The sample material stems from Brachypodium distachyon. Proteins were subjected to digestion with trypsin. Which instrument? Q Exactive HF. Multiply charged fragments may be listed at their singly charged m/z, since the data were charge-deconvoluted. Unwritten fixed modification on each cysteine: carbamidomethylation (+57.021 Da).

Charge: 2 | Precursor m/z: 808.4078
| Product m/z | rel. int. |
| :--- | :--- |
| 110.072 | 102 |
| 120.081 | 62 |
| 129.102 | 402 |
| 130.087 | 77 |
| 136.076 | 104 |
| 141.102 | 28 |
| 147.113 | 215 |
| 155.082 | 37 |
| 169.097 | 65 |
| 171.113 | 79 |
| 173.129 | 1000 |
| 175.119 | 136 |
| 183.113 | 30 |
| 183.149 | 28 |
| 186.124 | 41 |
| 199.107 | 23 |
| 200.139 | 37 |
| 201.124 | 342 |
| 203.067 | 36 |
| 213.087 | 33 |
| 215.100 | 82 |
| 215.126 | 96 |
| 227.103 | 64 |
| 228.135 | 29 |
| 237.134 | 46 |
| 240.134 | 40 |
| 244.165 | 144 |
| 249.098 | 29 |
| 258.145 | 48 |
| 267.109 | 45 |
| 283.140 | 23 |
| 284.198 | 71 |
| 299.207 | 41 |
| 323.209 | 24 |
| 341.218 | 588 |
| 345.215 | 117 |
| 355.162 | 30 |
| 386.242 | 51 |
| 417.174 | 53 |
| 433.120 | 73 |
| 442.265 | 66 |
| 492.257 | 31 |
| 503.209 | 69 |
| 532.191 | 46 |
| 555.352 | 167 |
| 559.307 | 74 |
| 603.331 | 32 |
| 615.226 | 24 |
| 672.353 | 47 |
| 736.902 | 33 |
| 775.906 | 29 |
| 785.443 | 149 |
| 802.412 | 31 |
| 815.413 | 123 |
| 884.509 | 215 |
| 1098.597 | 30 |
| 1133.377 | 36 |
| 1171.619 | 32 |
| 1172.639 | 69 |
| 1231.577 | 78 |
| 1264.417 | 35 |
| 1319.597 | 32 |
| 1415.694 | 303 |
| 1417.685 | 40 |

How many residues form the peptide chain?
Number of residues: 15.

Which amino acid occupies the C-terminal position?
Residue: lysine (K).

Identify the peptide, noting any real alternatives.
TVSDDDVVLETTPPK
Confidence: very strong

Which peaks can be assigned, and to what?
mz,ion
129.102,y1-18
130.087,y1-17
147.113,y1
171.113,TP-28 internal
173.129,a2
183.113,b2-18
199.107,TP internal
201.124,b2
203.067,SD internal
215.100,DV internal
244.165,y2
323.209,y3-18
341.218,y3
433.120,SDDD internal
442.265,y4
615.226,b6-18
672.353,y6
785.443,y7
884.509,y8
1098.597,y10
1415.694,y13

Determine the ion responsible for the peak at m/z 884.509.
The peak at m/z 884.509 comes from y8, that is, the last 8 residues (VLETTPPK), charge 1+.